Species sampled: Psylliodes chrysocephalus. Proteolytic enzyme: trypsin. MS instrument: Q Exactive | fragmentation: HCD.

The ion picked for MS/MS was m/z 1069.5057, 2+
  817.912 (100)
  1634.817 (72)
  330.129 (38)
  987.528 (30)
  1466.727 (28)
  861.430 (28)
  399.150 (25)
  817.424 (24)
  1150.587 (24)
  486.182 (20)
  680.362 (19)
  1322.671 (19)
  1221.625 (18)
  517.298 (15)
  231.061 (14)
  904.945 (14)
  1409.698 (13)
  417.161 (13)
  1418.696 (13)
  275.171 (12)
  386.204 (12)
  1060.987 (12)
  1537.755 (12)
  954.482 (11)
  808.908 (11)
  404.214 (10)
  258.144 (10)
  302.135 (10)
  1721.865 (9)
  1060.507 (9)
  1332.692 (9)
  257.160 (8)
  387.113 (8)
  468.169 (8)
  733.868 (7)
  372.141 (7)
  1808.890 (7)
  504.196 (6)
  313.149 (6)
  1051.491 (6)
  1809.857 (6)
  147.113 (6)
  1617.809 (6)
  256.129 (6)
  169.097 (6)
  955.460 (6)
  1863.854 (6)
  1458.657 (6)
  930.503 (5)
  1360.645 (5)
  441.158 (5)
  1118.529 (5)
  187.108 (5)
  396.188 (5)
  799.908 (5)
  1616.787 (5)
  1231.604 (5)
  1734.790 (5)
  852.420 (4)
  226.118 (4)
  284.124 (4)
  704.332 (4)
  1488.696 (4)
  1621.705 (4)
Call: DDVSSPAGSTAYGLHYLEQK, 0.99
Formula: C93H140N24O34 | Monoisotopic mass: 2136.9964 Da | Mass error: +0.2 ppm | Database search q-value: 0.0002 | Taxon: Psylliodes chrysocephalus | Neutral mass: 2136.997 Da
Peak identities:
  817.912 (100) "y15++"
  1634.817 (72) "y15"
  330.129 (38) "b3"
  987.528 (30) "y8"
  1466.727 (28) "y13"
  861.430 (28) "y16++"
  399.150 (25) "b4-H2O"
  817.424 (24) "y6"
  1150.587 (24) "y9"
  486.182 (20) "b5-H2O"
  680.362 (19) "y5"
  1322.671 (19) "y11"
  1221.625 (18) "y10"
  517.298 (15) "y4"
  231.061 (14) "b2"
  904.945 (14) "y17++"
  1409.698 (13) "y12"
  417.161 (13) "b4"
  1418.696 (13) "?"
  275.171 (12) "y2"
  386.204 (12) "y3-H2O"
  1060.987 (12) "precursor-NH3++"
  1537.755 (12) "y14"
  954.482 (11) "y18++"
  808.908 (11) "y15-H2O++"
  404.214 (10) "y3"
  258.144 (10) "y2-NH3"
  302.135 (10) "a3"
  1721.865 (9) "y16"
  1060.507 (9) "precursor-H2O++"
  1332.692 (9) "?"
  257.160 (8) "y2-H2O"
  387.113 (8) "?"
  468.169 (8) "?"
  733.868 (7) "y13++"
  372.141 (7) "?"
  1808.890 (7) "y17"
  504.196 (6) "b5"
  313.149 (6) "SPAG internal"
  1051.491 (6) "?"
  1809.857 (6) "?"
  147.113 (6) "y1"
  1617.809 (6) "?"
  256.129 (6) "SPA internal"
  169.097 (6) "PA internal"
  955.460 (6) "?"
  1863.854 (6) "b18"
  1458.657 (6) "b15"
  930.503 (5) "y7"
  1360.645 (5) "?"
  441.158 (5) "?"
  1118.529 (5) "?"
  187.108 (5) "VS internal"
  396.188 (5) "?"
  799.908 (5) "?"
  1616.787 (5) "?"
  1231.604 (5) "?"
  1734.790 (5) "b17"
  852.420 (4) "y16-H2O++"
  226.118 (4) "PAG internal"
  284.124 (4) "?"
  704.332 (4) "?"
  1488.696 (4) "?"
  1621.705 (4) "b16"